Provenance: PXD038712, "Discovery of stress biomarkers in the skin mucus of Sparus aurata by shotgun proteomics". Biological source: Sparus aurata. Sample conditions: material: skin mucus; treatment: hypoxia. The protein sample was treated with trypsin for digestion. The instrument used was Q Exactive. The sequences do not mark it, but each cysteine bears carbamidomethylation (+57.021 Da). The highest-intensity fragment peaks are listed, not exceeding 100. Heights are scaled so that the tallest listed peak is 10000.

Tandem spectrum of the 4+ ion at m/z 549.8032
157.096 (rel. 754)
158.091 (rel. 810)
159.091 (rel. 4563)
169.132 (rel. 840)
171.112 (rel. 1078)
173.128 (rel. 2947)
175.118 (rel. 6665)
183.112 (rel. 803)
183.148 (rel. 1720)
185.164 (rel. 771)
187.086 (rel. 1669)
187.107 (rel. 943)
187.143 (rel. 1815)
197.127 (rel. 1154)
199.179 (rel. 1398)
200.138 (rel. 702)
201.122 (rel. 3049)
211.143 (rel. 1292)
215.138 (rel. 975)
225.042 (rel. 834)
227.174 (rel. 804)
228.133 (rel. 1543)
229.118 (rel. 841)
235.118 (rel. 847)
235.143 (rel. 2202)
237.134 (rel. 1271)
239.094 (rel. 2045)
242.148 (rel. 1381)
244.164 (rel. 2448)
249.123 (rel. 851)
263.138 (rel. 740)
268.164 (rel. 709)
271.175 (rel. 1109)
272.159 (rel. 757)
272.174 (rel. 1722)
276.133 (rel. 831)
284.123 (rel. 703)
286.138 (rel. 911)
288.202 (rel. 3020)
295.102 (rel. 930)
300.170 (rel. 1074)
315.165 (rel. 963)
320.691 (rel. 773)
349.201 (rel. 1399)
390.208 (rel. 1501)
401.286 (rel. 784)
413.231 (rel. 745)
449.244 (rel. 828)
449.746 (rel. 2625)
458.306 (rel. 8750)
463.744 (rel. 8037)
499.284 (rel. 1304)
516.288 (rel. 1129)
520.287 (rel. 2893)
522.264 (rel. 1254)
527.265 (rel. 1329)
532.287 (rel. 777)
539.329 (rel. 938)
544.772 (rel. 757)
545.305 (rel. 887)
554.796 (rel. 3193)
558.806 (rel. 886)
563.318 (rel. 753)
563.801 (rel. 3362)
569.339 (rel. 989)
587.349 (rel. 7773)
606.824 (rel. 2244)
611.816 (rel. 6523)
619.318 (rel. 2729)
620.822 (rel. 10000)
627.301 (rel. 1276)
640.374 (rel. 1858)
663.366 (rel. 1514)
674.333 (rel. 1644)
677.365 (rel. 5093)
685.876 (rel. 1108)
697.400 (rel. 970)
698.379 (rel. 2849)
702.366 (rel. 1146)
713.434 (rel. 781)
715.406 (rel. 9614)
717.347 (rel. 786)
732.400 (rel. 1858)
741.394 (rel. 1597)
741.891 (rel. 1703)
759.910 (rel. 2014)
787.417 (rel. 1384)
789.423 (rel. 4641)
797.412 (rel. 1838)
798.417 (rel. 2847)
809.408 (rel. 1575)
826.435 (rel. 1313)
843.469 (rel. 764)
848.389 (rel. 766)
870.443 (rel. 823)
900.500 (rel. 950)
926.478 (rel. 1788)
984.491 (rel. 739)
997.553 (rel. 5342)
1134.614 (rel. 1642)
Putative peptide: RYLDALGHLSNLQQEGLIR (very high, 99%)
Modifications: none | Theoretical neutral mass: 2195.1811 Da | Precursor mass error: +1.2 ppm | Matched intensity: 58% | Bonds covered: 14 of 18 | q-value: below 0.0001 | Protein match: Aldo-keto reductase family 1 member B7-like (LOC115585596, A0A671VUF3)
Fragment ions: 175.118 y1, 288.202 y2, 401.286 y3, 458.306 y4, 587.349 y5, 715.406 y6, 843.469 y7, 619.318 b5, 732.400 b6, 789.423 b7, 926.478 b8, 463.744 b8^2+, 520.287 b9^2+, 563.801 b10^2+, 620.822 b11^2+, 677.365 b12^2+, 741.394 b13^2+, 158.091 y1-17, 271.175 y2-17, 569.339 y5-18, 697.400 y6-18, 698.379 y6-17, 349.201 y6-18^2+, 826.435 y7-17, 413.231 y7-18^2+, 554.796 b10-18^2+, 611.816 b11-18^2+, 171.112 int. LG, 173.128 int. LS-28, 183.112 int. LS-18, 199.179 int. LI-28, 200.138 int. NL-28, 201.122 int. LS, 227.174 int. LI, 228.133 int. NL, 229.118 int. LD, 242.148 int. LQ, 315.165 int. LSN, 741.891 b13^2+ isotope